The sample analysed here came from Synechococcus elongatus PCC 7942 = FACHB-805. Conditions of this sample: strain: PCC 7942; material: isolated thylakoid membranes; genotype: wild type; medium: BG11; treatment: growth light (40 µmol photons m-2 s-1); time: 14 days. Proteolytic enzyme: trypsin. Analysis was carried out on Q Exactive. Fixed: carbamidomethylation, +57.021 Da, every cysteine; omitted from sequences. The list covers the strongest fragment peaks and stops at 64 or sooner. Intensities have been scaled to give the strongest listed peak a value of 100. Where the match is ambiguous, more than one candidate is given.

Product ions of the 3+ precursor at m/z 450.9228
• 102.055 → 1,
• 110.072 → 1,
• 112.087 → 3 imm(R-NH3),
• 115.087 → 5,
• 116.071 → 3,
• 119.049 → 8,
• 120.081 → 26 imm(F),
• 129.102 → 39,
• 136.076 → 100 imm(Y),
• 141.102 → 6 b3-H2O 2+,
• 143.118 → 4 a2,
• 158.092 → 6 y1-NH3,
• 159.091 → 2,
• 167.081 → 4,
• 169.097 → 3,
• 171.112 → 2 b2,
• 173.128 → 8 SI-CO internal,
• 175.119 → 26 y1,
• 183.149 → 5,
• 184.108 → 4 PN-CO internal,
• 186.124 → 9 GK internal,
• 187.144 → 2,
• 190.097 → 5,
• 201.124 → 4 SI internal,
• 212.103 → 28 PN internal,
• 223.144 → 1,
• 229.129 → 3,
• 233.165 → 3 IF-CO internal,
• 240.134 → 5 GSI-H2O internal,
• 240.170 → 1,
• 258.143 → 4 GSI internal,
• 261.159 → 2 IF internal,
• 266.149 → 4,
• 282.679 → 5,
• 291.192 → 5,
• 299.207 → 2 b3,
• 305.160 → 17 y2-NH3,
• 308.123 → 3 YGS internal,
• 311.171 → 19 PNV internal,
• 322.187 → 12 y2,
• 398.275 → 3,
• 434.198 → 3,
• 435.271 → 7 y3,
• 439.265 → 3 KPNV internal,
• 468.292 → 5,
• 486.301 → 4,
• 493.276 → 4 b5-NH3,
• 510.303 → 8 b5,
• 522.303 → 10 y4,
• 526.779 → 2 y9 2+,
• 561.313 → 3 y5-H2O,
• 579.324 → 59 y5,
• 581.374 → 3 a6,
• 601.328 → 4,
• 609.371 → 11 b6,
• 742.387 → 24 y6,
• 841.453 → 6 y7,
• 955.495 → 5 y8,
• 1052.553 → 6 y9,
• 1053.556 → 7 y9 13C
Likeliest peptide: LGKPNVYGSIFR 99%
PTMs: none; Chemical formula: C63H99N17O16; Monoisotopic mass: 1349.7456 Da; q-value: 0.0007; Termini: one end was not made by the enzyme; Residues whose order the peaks leave open: L1-G2